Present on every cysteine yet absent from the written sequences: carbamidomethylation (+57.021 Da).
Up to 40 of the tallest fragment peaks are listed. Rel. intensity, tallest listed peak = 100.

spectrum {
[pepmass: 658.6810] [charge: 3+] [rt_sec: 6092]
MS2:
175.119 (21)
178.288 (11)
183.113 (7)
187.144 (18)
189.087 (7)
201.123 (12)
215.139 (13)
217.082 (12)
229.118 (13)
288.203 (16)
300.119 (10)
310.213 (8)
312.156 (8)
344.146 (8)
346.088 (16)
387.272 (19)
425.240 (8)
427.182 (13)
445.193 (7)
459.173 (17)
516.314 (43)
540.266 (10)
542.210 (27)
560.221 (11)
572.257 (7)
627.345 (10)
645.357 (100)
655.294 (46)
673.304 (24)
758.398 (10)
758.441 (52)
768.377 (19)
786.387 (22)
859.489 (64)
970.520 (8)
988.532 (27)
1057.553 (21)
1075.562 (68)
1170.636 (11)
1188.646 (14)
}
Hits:
#1 IDDDLTLLSETLEEVLR, 0.99
Molecular formula: C85H144N20O33 | Precursor mass error: +0.4 ppm | Cleavages seen: 15 of 16 | From protein: Protein ElaB (elaB, P0AEH7) | Protein positions: 10-26 | Protein's organism: Escherichia coli | Neutral mass: 1973.021 Da | Stretches of unproven order: I1-D2
Peaks accounted for:
175.119	y1
288.203	y2
387.272	y3
516.314	y4
645.357	y5
758.441	y6
859.489	y7
988.532	y8
1075.562	y9
1188.646	y10
229.118	b2
344.146	b3
459.173	b4
572.257	b5
673.304	b6
786.387	b7
627.345	y5-H2O
970.520	y8-H2O
1057.553	y9-H2O
1170.636	y10-H2O
655.294	b6-H2O
768.377	b7-H2O
201.123	a2
758.398	a7
187.144	LT-CO internal
189.087	SE-CO internal
215.139	LT internal
217.082	SE internal
346.088	DDD internal
445.193	DDLT internal

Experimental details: The material is from Escherichia coli. The study develops and validates false-discovery-rate estimation for protein-protein interactions identified by crosslinking mass spectrometry in E. coli. In this dataset, complexes affinity-purified from E. coli K12 strains with endogenously SPA-tagged RpoB, NusG or YacL were crosslinked with the photoactivatable crosslinker sulfo-SDA. Crosslinked peptides were separated by size exclusion and acquired per fraction in duplicate injections to map the binding site of YacL on RNA polymerase. Recorded for this sample: run type: fraction series; strain: K12; material: affinity pull-down eluate from cell lysate; genotype: SPA-tagged yacL; treatment: anti-FLAG pull-down, bait YacL; extract: sulfo-SDA crosslinked tryptic peptides, peptide size exclusion fraction; fraction: SEC fraction 07. The proteins were cleaved with trypsin. Analysis was carried out on Orbitrap Fusion Lumos.